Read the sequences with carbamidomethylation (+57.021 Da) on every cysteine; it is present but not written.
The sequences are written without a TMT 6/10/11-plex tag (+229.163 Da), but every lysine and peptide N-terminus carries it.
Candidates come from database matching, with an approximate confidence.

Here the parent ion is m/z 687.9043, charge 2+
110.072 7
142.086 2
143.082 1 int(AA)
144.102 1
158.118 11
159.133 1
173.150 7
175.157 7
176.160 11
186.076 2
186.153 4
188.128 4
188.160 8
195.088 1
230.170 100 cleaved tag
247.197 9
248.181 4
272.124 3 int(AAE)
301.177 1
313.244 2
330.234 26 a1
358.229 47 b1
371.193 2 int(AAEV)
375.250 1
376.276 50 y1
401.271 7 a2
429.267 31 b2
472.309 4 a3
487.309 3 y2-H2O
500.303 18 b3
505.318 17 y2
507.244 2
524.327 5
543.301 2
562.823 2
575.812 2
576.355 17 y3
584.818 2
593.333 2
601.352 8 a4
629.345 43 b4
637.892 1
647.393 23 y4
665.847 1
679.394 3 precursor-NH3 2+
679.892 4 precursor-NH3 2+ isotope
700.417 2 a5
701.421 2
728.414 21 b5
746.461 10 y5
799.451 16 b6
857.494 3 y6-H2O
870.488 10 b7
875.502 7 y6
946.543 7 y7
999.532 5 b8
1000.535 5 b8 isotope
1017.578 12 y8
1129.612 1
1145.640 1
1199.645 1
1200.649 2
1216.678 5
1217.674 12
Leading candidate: QAAEVAAEK [very strong]
PTMs: only the fixed ones
Monoisotopic mass: 1373.7920 Da
Mass error: +1.5 ppm
Intensity explained: 80%
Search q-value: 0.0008
Source protein: Pre-mRNA-splicing factor RBM22 (Rbm22, Q8BHS3)
Residues the ladder does not order: none

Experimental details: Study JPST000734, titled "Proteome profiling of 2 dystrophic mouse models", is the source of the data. The sample originates from Mus musculus. For digestion, trypsin was used. Acquisition details: instrument Q Exactive, fragmentation HCD.